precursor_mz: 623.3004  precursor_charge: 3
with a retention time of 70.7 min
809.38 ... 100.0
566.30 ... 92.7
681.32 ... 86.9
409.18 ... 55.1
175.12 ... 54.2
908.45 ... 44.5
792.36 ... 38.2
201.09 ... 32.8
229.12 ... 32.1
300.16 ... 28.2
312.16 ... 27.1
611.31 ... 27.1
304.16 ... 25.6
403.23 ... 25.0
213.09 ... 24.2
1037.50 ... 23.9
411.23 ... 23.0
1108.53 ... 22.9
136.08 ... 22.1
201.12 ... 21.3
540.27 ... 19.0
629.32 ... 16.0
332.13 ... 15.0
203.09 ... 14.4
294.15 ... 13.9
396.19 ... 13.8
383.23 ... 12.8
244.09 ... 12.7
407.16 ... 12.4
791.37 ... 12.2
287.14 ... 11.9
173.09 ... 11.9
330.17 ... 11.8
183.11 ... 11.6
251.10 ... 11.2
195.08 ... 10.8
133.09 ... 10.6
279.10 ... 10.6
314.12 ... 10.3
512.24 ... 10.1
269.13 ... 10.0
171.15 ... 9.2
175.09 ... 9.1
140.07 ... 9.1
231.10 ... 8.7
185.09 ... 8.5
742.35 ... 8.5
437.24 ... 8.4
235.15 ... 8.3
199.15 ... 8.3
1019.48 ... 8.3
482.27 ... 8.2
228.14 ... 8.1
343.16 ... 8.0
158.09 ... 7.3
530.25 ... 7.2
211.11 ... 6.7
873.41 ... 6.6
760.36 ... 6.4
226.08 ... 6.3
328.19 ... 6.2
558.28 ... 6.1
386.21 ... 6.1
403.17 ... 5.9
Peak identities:
mz,ion
175.12,y1
304.16,y2
403.23,y3
566.30,y4
681.32,y5
809.38,y6
908.45,y7
1037.50,y8
1108.53,y9
231.10,b2
330.17,b3
558.28,b5
629.32,b6
760.36,b7
158.09,y1-NH3
287.14,y2-NH3
386.21,y3-NH3
791.37,y6-H2O
792.36,y6-NH3
396.19,y6-H2O^2
1019.48,y8-H2O
213.09,b2-H2O
312.16,b3-H2O
411.23,b4-H2O
540.27,b5-H2O
611.31,b6-H2O
742.35,b7-H2O
171.15,int. VV-CO
173.09,int. EA-CO
175.09,int. AM-CO
183.11,int. TV-H2O
199.15,int. VV
201.09,int. EA
201.12,int. TV
203.09,int. AM
211.11,int. VE-H2O
228.14,int. VQ
229.12,int. VE
244.09,int. QD
251.10,int. DY-CO
279.10,int. DY
300.16,int. VEA
314.12,int. EAM-H2O
328.19,int. VVE
332.13,int. EAM
343.16,int. VQD
403.17,int. EAMA
407.16,int. QDY
136.08,imm. Y
Top candidate: ETVVEAMAEVQDYVER
Conf.: very strong, 99%
Modified residues: none | Theoretical neutral mass: 1866.8669 Da | Explained intensity: 85% | Taxon: Mycolicibacterium smegmatis | Order not shown by the fragments: E1-T2, V4-E5

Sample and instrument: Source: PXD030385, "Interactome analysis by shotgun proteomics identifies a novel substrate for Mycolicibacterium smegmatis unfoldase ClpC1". Species: Mycolicibacterium smegmatis MC2 155. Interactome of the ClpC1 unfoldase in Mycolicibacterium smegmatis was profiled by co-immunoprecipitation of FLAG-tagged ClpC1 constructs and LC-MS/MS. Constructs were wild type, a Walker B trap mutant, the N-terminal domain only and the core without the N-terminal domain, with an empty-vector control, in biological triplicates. Experimental condition: strain: MC2155; treatment: anti-FLAG co-immunoprecipitation. Enzyme used for proteolysis: trypsin. The instrument in this experiment was Q Exactive.